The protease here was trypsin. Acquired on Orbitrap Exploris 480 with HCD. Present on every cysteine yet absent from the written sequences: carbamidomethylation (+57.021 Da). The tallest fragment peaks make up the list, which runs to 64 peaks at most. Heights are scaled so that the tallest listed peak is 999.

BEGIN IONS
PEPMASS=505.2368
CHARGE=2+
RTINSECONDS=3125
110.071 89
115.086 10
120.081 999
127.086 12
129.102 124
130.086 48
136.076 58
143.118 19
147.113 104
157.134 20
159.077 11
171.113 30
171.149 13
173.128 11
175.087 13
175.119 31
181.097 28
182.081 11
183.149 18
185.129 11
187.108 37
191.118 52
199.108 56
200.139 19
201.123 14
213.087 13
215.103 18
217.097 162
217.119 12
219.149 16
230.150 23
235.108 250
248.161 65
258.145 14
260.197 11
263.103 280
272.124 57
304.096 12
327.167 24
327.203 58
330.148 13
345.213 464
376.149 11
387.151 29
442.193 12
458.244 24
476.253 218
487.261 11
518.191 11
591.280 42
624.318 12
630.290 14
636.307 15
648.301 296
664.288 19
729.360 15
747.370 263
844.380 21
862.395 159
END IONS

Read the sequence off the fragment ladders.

The neutral mass of the precursor (m/z 505.2368, 2+) is 1008.459 Da.

y ions, from the C-terminus, starting at water plus a proton (19.018):
y1 147.113: +128.095 = K
y2 248.161: +101.048 = T
y3 345.213: +97.052 = P
y4 476.253: +131.040 = M
y5 591.280: +115.027 = D
y6 648.301: +57.021 = G
y7 747.370: +99.069 = V
y8 862.395: +115.025 = D
Spacing between the final y ion and MH+: 147.07 = F

FDVGDMPTK matches; calculated mass 1008.459 Da.

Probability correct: 0.99
Assignments:
147.113,y1
248.161,y2
345.213,y3
476.253,y4
591.280,y5
648.301,y6
747.370,y7
862.395,y8
263.103,b2
129.102,y1-H2O
130.086,y1-NH3
230.150,y2-H2O
327.203,y3-H2O
458.244,y4-H2O
630.290,y6-H2O
729.360,y7-H2O
844.380,y8-H2O
235.108,a2
171.113,PT-CO internal
181.097,PT-H2O internal
187.108,DV-CO internal
199.108,PT internal
215.103,DV internal
272.124,DVG internal
304.096,GDM internal
330.148,MPT internal
387.151,DVGD internal
120.081,imm. F